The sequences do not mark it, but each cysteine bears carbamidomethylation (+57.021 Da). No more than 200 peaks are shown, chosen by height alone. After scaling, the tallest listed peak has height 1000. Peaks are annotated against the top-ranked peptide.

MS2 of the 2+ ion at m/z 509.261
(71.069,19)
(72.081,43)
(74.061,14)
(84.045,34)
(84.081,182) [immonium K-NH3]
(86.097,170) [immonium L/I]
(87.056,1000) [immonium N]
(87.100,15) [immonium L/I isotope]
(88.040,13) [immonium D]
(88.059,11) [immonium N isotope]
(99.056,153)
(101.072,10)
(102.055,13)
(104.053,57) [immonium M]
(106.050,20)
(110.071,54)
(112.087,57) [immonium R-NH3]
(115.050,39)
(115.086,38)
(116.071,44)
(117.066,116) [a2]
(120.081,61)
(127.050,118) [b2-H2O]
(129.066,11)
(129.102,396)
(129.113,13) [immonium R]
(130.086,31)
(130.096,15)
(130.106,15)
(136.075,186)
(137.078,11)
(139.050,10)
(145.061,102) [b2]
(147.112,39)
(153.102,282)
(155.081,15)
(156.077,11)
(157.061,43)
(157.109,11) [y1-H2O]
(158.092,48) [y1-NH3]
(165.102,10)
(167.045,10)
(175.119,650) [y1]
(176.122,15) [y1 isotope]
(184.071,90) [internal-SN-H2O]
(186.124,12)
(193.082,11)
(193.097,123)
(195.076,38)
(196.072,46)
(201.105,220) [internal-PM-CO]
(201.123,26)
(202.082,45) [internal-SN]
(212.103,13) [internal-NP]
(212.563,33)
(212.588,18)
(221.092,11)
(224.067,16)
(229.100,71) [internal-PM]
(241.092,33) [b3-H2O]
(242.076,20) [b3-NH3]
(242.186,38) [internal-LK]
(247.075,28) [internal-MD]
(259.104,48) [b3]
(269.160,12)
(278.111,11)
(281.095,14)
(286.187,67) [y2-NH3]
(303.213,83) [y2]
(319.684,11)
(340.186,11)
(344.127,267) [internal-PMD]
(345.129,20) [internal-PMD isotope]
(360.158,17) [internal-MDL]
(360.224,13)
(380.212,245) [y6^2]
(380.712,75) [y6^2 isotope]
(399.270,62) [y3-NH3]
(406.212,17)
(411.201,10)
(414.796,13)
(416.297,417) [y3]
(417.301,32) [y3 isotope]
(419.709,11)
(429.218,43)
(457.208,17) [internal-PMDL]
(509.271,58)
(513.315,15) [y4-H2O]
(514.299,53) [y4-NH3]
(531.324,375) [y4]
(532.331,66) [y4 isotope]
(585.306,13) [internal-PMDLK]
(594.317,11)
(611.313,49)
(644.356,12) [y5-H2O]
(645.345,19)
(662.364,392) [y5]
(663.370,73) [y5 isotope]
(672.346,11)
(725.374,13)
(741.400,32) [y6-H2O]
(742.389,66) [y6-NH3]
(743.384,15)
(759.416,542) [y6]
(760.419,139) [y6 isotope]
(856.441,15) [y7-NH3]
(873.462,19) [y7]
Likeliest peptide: GSNPMDLKR
Assignment confidence: 0.99
Mods: none; Molecular formula: C41H72N14O14S; Calculated mass: 1016.5073 Da; Matched intensity: 73%; Cleavages seen: 7 of 8; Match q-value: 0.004; From protein: Chaperonin GroEL (groEL, N0B5V0); Termini: one end was not made by the enzyme

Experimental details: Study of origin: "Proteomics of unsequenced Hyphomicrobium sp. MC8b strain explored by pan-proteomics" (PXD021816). Organism of origin: Hyphomicrobium sp. MC8b. The digesting enzyme was trypsin. Spectrometer: Q Exactive HF.